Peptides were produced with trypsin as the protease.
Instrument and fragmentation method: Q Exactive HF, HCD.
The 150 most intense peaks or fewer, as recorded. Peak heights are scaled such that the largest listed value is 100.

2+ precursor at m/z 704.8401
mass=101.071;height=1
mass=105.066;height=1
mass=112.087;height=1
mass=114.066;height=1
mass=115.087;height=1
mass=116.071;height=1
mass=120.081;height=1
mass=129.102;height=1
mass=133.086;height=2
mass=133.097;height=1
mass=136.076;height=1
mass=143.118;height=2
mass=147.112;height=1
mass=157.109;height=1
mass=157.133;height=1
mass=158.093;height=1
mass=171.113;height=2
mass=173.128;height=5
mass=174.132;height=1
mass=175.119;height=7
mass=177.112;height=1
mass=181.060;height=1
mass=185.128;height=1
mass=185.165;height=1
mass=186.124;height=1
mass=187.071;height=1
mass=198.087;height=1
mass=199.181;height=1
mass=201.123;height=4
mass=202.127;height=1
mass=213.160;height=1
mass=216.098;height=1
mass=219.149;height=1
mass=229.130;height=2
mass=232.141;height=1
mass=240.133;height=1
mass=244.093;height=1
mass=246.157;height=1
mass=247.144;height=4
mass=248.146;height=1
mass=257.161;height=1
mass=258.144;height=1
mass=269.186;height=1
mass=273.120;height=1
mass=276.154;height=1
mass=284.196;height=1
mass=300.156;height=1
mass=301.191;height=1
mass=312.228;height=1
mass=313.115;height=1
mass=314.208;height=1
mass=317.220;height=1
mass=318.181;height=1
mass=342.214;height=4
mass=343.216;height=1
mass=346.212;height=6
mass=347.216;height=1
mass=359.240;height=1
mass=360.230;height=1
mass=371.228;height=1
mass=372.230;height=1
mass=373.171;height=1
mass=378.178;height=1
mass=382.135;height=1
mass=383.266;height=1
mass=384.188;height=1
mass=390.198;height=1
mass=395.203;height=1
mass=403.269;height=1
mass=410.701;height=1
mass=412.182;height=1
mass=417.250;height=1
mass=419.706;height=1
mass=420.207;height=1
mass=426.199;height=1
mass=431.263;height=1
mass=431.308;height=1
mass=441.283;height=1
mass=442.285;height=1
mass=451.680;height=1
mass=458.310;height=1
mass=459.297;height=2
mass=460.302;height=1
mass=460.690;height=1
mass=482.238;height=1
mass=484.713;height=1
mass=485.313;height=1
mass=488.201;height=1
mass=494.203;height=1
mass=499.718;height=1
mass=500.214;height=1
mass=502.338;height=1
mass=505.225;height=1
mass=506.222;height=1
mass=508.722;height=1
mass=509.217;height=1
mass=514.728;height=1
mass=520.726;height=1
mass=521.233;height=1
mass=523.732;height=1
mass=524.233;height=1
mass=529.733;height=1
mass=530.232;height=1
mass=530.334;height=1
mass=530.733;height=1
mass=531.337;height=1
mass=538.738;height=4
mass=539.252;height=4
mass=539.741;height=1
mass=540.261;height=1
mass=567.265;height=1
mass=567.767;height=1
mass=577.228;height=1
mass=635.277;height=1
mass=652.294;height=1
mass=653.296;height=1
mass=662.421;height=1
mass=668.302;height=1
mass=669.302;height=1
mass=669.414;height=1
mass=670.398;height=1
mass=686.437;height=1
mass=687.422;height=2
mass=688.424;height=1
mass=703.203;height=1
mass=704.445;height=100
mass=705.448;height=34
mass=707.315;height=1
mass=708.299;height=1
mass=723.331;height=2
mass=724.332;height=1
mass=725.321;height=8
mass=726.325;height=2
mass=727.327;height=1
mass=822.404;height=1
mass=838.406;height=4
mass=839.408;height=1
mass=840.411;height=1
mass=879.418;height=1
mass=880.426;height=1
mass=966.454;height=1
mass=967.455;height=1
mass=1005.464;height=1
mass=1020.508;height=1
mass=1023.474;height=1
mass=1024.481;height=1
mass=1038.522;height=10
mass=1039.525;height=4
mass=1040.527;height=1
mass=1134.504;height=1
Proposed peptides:
#1 GLSQGSGVAFDNEK (90%)
Theoretical neutral mass: 1407.6630 Da
Backbone bonds with an ion: 12 of 13
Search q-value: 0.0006
Neutral mass: 1407.666 Da
Residues the ladder does not order: G1-L2
Peaks accounted for: 101.071 imm. Q, 120.081 imm. F, 129.102 y1-H2O, 143.118 a2, 147.112 y1, 171.113 b2, 240.133 b3-H2O, 258.144 b3, 276.154 y2, 373.171 y3-NH3, 390.198 y3, 426.199 b5-NH3, 488.201 y4-NH3, 505.225 y4, 567.265 y11-H2O²⁺, 567.767 y11-H2O²⁺ 13C, 652.294 y5, 653.296 y5 13C, 723.331 y6, 724.332 y6 13C, 822.404 y7, 879.418 y8, 880.426 y8 13C, 966.454 y9, 967.455 y9 13C, 1005.464 y10-H2O, 1023.474 y10, 1024.481 y10 13C, 1134.504 y11-NH3